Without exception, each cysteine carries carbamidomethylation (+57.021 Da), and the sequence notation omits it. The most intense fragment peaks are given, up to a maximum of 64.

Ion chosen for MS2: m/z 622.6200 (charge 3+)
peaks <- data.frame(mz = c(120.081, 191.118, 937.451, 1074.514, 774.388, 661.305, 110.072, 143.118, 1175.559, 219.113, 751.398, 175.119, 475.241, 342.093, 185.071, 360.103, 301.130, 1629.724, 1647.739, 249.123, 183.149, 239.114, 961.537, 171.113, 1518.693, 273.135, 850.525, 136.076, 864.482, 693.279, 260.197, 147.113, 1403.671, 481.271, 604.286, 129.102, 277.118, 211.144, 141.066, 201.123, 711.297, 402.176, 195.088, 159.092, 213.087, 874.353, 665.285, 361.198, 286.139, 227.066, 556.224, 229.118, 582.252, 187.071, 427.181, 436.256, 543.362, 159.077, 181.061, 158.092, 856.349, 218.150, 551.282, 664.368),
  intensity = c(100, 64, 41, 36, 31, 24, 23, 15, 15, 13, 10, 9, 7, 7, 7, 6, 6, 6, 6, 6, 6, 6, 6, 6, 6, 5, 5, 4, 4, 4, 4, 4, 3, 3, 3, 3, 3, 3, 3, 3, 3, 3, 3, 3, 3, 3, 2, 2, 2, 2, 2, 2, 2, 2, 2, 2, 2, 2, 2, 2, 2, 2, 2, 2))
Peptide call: AFEDDLTHYLGENWR
Confidence: very strong, 99%
Other possibilities: none
PTMs: none
Explained intensity: 82%
Backbone bonds with an ion: 12 of 14
Fragment ions:
imm. H 110.072
imm. F 120.081
imm. Y 136.076
internal LG-CO 143.118
y1-NH3 158.092
internal GE-CO 159.077
imm. W 159.092
internal LG 171.113
y1 175.119
internal GE 187.071
a2 191.118
internal DL-CO 201.123
b2 219.113
internal DL 229.118
internal TH 239.114
internal FE-CO 249.123
internal HY-CO 273.135
internal FE 277.118
internal HY 301.130
internal EDD-H2O 342.093
internal EDD 360.103
y2 361.198
internal THY 402.176
y3 475.241
y4 604.286
y5 661.305
y6 774.388
y7 937.451
y8 1074.514
y9 1175.559
y11 1403.671
y12 1518.693
y13-H2O 1629.724
y13 1647.739

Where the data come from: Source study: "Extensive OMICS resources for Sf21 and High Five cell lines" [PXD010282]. The study covers Spodoptera frugiperda and Trichoplusia ni. Conditions of this sample: strain: Sf21; material: cells; extract: tryptic peptides, high pH reversed-phase prefractionated; method: MaxQuant Andromeda peak list, HCD FTMS. For digestion, trypsin was used. Fragment m/z values are singly charged equivalents where a charge could be assigned, and as recorded otherwise.